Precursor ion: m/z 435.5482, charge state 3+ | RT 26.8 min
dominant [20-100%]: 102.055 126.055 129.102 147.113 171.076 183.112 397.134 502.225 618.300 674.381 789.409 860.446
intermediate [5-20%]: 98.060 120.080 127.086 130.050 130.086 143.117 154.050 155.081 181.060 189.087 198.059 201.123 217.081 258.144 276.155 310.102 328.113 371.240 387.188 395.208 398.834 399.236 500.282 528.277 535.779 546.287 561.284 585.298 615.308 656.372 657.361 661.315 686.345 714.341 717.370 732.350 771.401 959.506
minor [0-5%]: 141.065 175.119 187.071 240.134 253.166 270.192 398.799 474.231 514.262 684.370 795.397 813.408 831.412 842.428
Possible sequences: {"ESEVADLREEK": "99%"}
Modifications: none
Error: -2.1 ppm
Matched intensity: 55%
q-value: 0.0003
Neutral mass: 1303.623 Da
Residues whose order the peaks leave open: E1-S2, L7-E9
Fragment matches: 674.381 y5, 860.446 y7, 102.055 a1, 789.409 y6, 129.102 y1-H2O, 147.113 y1, 528.277 int. LREE, 130.086 y1-NH3, 258.144 y2-H2O, 189.087 a2, 959.506 y8, 771.401 y6-H2O, 328.113 b3-H2O, 217.081 b2, 276.155 y2, 656.372 y5-H2O, 399.236 int. LRE, 535.779 y9-H2O^2, 657.361 y5-NH3, 387.188 y3-H2O, 395.208 y6^2, 270.192 int. LR, 842.428 y7-H2O, 514.262 int. DLRE, 187.071 int. AD

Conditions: Sample species: Schistosoma mansoni. Dissected worm fragments were sonicated, denatured with RapiGest, reduced, alkylated and trypsin-digested; 700 ng of peptides per run were separated over a 90 min gradient on a Q Exactive HF in positive mode with Top16 DDA. Sample details: material: esophageal fragment of adult worm; time: adult, 45 days after mouse infection. The sample was digested using trypsin. Which instrument? Q Exactive HF.